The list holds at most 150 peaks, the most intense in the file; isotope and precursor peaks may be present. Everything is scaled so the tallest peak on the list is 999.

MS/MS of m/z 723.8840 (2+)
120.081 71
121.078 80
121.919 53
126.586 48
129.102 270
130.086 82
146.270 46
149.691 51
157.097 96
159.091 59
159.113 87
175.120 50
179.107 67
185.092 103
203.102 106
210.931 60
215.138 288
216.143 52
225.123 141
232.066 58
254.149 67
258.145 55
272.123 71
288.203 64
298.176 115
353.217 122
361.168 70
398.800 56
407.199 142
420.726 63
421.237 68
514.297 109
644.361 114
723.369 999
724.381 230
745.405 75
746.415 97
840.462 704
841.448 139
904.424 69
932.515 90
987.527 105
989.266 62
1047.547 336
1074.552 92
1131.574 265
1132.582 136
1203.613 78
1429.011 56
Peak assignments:
175.120	y1 +R
288.203	y2 +L
514.297	y4 +PE
840.462	y7 +PQT
420.726	y7^2+
987.527	y8 +F
1074.552	y9 +S
1131.574	y10 +G
203.102	b2 +TT
185.092	b2-H2O
298.176	b3-H2O
258.145	internal IGS
120.081	immonium F
1132.582	y10 isotope
Call: TTIGSFPQTPELR
Confidence: 99%
Mods: none
Error: +1.4 ppm
Matched intensity: 31%
Cleavage: one end was not made by the enzyme
Stretches of unproven order: P7-T9, P10-E11

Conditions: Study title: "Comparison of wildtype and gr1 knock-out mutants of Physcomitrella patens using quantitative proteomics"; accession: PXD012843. The sample is from Physcomitrium patens. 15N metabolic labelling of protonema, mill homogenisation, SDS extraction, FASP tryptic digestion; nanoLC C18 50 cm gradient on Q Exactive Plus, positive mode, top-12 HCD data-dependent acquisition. Conditions of this sample: material: protonema; treatment: low light; mixed genotypes: wild type background (plastid roGFP2 sensor line) and gr1 knockout. Cleavage enzyme: trypsin. Dissociation method: HCD.